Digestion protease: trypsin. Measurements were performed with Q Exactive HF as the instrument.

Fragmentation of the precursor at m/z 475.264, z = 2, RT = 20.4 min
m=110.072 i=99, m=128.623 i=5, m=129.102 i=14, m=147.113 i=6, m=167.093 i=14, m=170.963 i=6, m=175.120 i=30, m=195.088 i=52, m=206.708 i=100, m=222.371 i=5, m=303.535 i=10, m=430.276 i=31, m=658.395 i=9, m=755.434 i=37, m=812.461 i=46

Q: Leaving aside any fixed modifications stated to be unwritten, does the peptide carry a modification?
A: No, none to report.

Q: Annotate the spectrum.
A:
110.072 immonium H
195.088 b2
812.461 y8
755.434 y7
430.276 y4
175.120 y1
167.093 a2
658.395 y6

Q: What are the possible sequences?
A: HGPIDVGVR - 0.99

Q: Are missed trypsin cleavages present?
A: None.

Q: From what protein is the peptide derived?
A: Oxidoreductase (PF0276, Q8U421), residues 223 to 231.

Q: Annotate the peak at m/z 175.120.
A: m/z 175.120 represents y1, namely the last residue (R), charge 1+.